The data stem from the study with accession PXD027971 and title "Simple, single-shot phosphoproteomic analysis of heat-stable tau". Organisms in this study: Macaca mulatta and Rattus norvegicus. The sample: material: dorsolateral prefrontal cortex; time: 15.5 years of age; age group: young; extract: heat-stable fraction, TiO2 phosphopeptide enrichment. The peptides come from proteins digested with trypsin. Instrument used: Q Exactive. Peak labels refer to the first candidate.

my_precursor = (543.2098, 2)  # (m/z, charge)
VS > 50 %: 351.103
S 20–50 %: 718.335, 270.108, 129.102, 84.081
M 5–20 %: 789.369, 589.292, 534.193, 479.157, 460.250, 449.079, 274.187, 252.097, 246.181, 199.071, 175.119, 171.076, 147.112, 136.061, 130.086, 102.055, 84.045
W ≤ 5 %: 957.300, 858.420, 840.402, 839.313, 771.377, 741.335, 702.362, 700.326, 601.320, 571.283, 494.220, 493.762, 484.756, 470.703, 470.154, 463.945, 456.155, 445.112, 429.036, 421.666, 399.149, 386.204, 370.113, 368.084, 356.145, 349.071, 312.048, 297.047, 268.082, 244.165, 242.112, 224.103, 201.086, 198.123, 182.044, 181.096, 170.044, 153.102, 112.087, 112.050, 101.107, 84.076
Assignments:
mz,ion
270.108,b3-H3PO4
718.335,y6
589.292,y5
789.369,y7
460.250,y4
199.071,b2-H3PO4
274.187,y2
175.119,y1
84.045,imm(E-H2O)
102.055,imm(E)
494.220,parent-H3PO4++
399.149,b4-H3PO4
700.326,y6-H2O
368.084,b3
571.283,y5-H2O
297.047,b2
386.204,y3-NH3
112.087,imm(R-NH3)
Best hit: S[Phospho]EAEEGEVR, probability 99%
Monoisotopic mass: 1084.4074 Da; Precursor mass error: -2.2 ppm; Intensity explained: 32%; Bonds covered: 6 of 8